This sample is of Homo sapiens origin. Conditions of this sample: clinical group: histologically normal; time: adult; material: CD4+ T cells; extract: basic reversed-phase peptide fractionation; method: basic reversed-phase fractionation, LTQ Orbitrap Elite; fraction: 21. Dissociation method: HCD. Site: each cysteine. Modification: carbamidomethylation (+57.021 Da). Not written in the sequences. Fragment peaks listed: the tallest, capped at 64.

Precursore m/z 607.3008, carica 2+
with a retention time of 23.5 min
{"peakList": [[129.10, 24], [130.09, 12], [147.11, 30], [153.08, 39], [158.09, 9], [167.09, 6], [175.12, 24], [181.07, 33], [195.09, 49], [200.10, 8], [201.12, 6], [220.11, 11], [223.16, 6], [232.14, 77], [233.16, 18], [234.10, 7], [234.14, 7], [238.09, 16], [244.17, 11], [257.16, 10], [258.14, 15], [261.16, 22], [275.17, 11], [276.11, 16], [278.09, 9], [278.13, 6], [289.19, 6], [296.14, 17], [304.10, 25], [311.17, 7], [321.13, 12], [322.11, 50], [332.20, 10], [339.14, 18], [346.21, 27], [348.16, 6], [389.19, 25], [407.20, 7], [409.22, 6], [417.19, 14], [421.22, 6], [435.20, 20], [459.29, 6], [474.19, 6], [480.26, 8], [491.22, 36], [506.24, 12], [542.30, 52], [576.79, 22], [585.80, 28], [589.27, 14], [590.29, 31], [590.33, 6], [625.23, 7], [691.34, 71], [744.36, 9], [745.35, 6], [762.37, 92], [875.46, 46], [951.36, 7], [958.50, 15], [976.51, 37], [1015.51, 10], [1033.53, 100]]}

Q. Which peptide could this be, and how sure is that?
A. (+43.01)-HGTLATVGSDGR
Confidence: almost certain, 99%

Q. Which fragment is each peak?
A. {"153.08": "a1", "158.09": "y1-NH3", "175.12": "y1", "181.07": "b1", "201.12": "int. TV", "232.14": "y2", "238.09": "b2", "258.14": "int. TVG", "321.13": "b3-H2O", "339.14": "b3", "474.19": "y5-NH3", "491.22": "y5", "590.29": "y6", "691.34": "y7", "744.36": "y8-H2O", "745.35": "y8-NH3", "762.37": "y8", "875.46": "y9", "958.50": "y10-H2O", "976.51": "y10", "1015.51": "y11-H2O", "1033.53": "y11"}

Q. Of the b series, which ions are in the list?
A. b1, b2 and b3.

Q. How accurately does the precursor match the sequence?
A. That is an error of +1.9 ppm, since the calculated m/z is 607.2996.